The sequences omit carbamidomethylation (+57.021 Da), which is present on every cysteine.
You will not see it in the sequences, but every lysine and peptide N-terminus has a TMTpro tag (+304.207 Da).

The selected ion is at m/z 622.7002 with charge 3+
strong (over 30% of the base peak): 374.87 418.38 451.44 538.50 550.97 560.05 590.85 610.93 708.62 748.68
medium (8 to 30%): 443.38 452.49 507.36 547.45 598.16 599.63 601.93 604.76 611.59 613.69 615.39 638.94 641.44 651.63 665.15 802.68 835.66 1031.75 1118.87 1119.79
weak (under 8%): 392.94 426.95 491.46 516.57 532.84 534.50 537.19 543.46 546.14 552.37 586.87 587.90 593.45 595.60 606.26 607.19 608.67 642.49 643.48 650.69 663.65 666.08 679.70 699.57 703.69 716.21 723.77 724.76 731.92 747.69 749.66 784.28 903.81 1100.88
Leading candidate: EIPSATQSPISK
Estimated probability: 99%
Alternatives: none close
PTMs: only the fixed ones
Monoisotopic mass: 1865.0755 Da
Matched intensity: 59%
Bonds covered: 7 of 11
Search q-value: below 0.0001
Protein match: Myb-binding protein 1A (MYBBP1A, Q9BQG0)
Position in protein: 1156-1167
Species: Homo sapiens
Measured neutral mass: 1865.079 Da
Assignments:
mz,ion
374.87,y4++
418.38,y5++
443.38,b6-H2O++
451.44,y1+
507.36,b7-H2O++
516.57,b7++
538.50,y2+
547.45,b2+
550.97,b8-H2O++
560.05,b8++
599.63,b9-H2O++
608.67,b9++
651.63,y3+
665.15,b10++
699.57,b11-H2O++
708.62,b11++
748.68,y4+
749.66,y4+ M+1
802.68,b5+
835.66,y5+
1031.75,b7+
1118.87,b8+ or y8-NH3+

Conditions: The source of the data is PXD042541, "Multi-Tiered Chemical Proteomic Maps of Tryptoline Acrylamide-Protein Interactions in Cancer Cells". Sample from Homo sapiens. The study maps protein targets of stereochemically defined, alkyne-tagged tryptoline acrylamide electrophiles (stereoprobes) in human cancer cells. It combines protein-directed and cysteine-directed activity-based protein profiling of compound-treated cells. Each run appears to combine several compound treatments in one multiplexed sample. Sample details: strain: Ramos; material: cells. Enzyme: trypsin. Which fragmentation method? CID. The fragment scans are low resolution (about ±0.5 m/z).